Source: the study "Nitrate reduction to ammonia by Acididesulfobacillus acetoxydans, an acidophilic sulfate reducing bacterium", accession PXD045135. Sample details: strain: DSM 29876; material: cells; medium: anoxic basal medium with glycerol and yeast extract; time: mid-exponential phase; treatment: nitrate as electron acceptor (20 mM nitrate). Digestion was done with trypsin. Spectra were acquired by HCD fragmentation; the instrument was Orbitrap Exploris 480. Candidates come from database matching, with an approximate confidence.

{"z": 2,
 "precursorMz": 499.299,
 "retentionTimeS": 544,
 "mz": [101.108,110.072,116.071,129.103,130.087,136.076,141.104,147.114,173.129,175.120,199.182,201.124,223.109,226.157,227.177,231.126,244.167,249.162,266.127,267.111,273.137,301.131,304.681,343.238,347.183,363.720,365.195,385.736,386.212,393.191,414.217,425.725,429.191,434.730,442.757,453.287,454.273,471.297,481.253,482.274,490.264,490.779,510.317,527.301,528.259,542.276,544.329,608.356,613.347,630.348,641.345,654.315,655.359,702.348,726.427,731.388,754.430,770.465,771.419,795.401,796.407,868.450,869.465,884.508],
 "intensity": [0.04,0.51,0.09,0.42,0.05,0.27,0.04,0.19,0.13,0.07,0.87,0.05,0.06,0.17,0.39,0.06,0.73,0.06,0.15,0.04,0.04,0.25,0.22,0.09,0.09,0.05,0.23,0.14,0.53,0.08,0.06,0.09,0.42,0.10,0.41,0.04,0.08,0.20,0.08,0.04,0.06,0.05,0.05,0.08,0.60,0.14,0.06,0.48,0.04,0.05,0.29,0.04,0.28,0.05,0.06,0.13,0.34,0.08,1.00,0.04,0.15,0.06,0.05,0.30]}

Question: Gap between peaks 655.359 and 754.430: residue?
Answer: The gap comes to 99.071. The residue that fits is valine (V), residue mass 99.068.

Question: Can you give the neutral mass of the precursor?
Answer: (m/z − 1.00728) × 2 = 996.583 Da.

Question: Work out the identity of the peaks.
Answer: y1 at 147.114, y2 at 244.167, y3 at 343.238, y4 at 471.297, y5 at 608.356, y5++ at 304.681, y6 at 771.419, y6++ at 386.212, y7 at 884.508, y7++ at 442.757, b2 at 227.177, b4 at 527.301, b5 at 655.359, b6 at 754.430, y1-H2O at 129.103, y1-NH3 at 130.087, y2-H2O at 226.157, y4-H2O at 453.287, y4-NH3 at 454.273, a2 at 199.182, internal-HQ at 266.127, internal-YH-CO at 273.137, internal-YH at 301.131, internal-HQV at 365.195, internal-LYH at 414.217, internal-YHQ at 429.191, internal-YHQV at 528.259, internal-LYHQ at 542.276, imm. K at 101.108, imm. H at 110.072, imm. Y at 136.076

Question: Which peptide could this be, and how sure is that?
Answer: ILYHQVPK
ID confidence: 99%
Other possibilities: none found